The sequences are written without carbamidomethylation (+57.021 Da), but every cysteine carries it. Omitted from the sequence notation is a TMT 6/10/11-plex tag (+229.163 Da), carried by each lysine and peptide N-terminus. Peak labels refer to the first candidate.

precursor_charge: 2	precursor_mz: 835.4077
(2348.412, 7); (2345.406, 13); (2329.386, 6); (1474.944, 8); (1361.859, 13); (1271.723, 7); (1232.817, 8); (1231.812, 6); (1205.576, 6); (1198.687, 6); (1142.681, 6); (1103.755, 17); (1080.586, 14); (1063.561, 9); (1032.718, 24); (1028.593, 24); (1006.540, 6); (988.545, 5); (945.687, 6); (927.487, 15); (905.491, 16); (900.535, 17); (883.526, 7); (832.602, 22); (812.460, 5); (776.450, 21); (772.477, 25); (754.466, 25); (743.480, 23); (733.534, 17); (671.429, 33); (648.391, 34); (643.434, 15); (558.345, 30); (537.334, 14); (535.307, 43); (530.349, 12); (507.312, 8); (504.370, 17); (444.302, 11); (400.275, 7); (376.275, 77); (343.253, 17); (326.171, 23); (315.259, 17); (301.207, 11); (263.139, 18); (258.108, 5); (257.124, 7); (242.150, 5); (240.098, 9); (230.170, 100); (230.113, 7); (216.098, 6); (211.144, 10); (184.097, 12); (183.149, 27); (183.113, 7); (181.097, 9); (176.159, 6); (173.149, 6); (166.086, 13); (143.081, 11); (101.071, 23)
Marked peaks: y(1) +F = 166.086, y(2) +P = 263.139, b(2) +GI = 400.275, b(3) +H = 537.334, b(5) +FQ = 812.460, b(6) +D = 927.487, b(8) +YD = 1205.576, Q immonium = 101.071, whole tag = 230.170
Hits:
1. GIHFQDYDTTPF (90%)
Elemental formula: C75[13C]4H109N16[15N]O23
Monoisotopic mass: 1668.7987 Da
Explained intensity: 19%
Bond coverage: 7 of 11
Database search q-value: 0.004
From protein: 15-hydroxyprostaglandin dehydrogenase [NAD(+)] (HPGD, P15428)
Location: 250-261
Taxon: Homo sapiens
Cleavage: one end was not made by the enzyme

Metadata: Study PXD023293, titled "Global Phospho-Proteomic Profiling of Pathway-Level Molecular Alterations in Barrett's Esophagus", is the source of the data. Taxonomy: Homo sapiens. Recorded for this sample: material: esophageal biopsy; multiplexed: Barrett's esophagus, paired adjacent normal and non-Barrett's control biopsies. Digestion enzyme: trypsin. The data come from Q Exactive HF-X. These are deconvoluted peaks, so an ion of higher charge, the precursor included, can appear at its 1+ m/z.